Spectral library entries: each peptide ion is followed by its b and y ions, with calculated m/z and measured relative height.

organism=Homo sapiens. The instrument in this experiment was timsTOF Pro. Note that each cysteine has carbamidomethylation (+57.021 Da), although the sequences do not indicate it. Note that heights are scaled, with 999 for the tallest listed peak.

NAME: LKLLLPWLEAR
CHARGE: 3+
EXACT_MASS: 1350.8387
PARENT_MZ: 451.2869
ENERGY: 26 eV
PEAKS
246.156(437) (y2)
355.270(189) (b3)
375.199(632) (y3)
468.354(502) (b4)
488.283(410) (y4)
581.438(194) (b5)
674.362(524) (y5)
678.491(265) (b6)
771.415(999) (y6)
864.571(238) (b7)

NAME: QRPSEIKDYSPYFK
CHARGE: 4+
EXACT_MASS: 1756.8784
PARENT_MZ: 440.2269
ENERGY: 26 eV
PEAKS
294.181(555) (y2)
457.245(690) (y3)
469.252(324) (b4)
477.754(628) (b8²⁺)
524.261(575) (y8²⁺)
554.297(235) (y4)
559.285(183) (b9²⁺)
598.294(999) (b5)
711.378(173) (b6)
737.367(607) (y12²⁺)
804.393(235) (y6)
919.420(251) (y7)

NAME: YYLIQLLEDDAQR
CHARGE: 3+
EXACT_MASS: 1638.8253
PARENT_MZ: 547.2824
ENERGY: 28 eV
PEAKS
327.134(590) (b2)
374.215(639) (y3)
440.218(647) (b3)
489.242(565) (y4)
553.302(622) (b4)
604.269(524) (y5)
681.361(729) (b5)
733.311(999) (y6)
794.445(262) (b6)
846.395(360) (y7)
959.479(369) (y8)

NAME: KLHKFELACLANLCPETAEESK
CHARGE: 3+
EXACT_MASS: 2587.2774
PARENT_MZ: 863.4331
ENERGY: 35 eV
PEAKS
282.137(351) (y5²⁺)
363.187(271) (y3)
379.245(298) (b3)
445.709(505) (y8²⁺)
484.290(675) (b8²⁺)
492.230(138) (y4)
525.724(298) (y9²⁺)
564.305(829) (b9²⁺)
620.847(377) (b10²⁺)
656.366(999) (b11²⁺)
664.315(138) (y6)
713.387(452) (b12²⁺)
769.929(430) (b13²⁺)
783.451(207) (b6)
793.357(330) (y7)
849.945(685) (b14²⁺)
890.410(255) (y8)
896.535(271) (b7)
967.572(213) (b8)
1050.441(468) (y9)
1163.525(271) (y10)
1230.599(542) (y21²⁺)
1240.687(53) (b10)
1277.568(244) (y11)
1311.724(149) (b11)
1348.605(266) (y12)
1461.689(282) (y13)

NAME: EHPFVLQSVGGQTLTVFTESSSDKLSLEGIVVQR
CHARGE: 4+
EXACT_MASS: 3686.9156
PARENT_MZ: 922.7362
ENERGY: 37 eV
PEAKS
267.109(385) (b2)
362.195(999) (b6²⁺)
402.246(369) (y3)
426.224(503) (b7²⁺)
501.314(221) (y4)
511.230(373) (b4)
547.785(692) (b10²⁺)
610.298(364) (b5)
614.398(143) (y5)
640.325(246) (b12²⁺)
671.420(221) (y6)
690.849(254) (b13²⁺)
747.391(295) (b14²⁺)
765.928(250) (y14²⁺)
800.462(242) (y7)
809.444(291) (y15²⁺)
847.449(237) (b16²⁺)
851.441(405) (b7)
873.965(250) (y16²⁺)
913.547(127) (y8)
920.983(475) (b17²⁺)
924.489(274) (y17²⁺)
938.473(180) (b8)
998.023(364) (y18²⁺)
1000.579(250) (y9)
1037.542(217) (b9)
1047.557(213) (y19²⁺)
1094.563(188) (b10)
1098.081(307) (y20²⁺)
1113.663(172) (y10)
1154.623(221) (y21²⁺)
1297.687(78) (y24²⁺)
1537.770(237) (b29²⁺)

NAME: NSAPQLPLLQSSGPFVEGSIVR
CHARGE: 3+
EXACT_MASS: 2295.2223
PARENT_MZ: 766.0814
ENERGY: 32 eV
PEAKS
474.303(250) (y4)
502.282(999) (y9²⁺)
531.325(980) (y5)
611.315(615) (b6)
759.436(567) (y7)
843.465(451) (y16²⁺)
1012.562(394) (y19²⁺)
1060.579(730) (y10)
1234.643(259) (y12)

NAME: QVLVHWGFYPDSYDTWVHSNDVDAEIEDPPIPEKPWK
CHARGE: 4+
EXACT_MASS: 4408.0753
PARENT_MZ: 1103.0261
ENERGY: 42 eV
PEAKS
333.192(556) (y2)
392.721(481) (y6²⁺)
546.316(999) (y9²⁺)
558.340(302) (y4)
724.893(923) (y12²⁺)
763.425(462) (b6)
784.435(283) (y6)
994.572(283) (y8)
1047.491(877) (b17²⁺)
1090.031(565) (y19²⁺)
1091.625(659) (y9)
1130.578(358) (b9)
1206.652(273) (y10)
1335.694(792) (y11)
1416.638(415) (b24²⁺)

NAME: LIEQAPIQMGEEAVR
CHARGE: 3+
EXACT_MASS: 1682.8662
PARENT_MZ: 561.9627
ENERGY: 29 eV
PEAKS
274.187(656) (y2)
356.218(260) (b3)
396.189(958) (y7²⁺)
474.267(900) (y4)
484.277(370) (b4)
555.314(786) (b5)
603.310(354) (y5)
652.366(401) (b6)
660.331(343) (y6)
765.451(234) (b7)
791.372(999) (y7)
893.509(364) (b8)
919.430(599) (y8)
1032.514(135) (y9)
1129.567(448) (y10)

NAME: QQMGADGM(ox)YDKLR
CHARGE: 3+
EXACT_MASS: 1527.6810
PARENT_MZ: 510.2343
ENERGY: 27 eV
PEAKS
288.203(847) (y2)
416.298(528) (y3)
445.186(594) (b4)
449.726(456) (y7²⁺)
507.240(999) (y8²⁺)
531.325(818) (y4)
542.758(717) (y9²⁺)
571.269(717) (y10²⁺)
636.789(869) (y11²⁺)
694.388(688) (y5)
841.424(391) (y6)